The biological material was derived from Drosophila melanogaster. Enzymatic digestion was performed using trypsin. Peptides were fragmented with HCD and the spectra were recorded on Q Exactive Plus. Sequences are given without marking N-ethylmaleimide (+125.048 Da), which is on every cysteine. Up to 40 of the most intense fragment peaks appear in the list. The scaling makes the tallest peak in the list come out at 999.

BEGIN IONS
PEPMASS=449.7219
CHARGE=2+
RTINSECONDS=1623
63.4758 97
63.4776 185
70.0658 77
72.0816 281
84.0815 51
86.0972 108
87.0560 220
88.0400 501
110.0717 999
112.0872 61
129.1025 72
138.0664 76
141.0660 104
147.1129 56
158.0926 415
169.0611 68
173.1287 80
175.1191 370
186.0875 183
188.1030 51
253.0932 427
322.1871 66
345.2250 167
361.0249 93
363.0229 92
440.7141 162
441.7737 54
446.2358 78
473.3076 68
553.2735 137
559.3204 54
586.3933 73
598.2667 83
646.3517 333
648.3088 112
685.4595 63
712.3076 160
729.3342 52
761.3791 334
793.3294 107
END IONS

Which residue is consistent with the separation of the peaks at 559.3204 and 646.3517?
Observed 87.0313, residue mass 87.0320, matched to serine (S).

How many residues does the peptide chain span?
Peptide length = 8 residues.

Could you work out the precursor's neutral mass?
897.429 Da, which is the difference m/z − 1.00728 multiplied by 2.

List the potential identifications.
HDSLGVDR
Est. probability: 99%
Not ruled out: -

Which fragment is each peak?
175.12 → y_1
446.24 → y_4
559.32 → y_5
646.35 → y_6
761.38 → y_7
253.09 → b_2
158.09 → y_1-NH3
440.71 → p-H2O^2
72.08 → Imm-V
86.10 → Imm-L/I
88.04 → Imm-D
110.07 → Imm-H
112.09 → Imm-R-NH3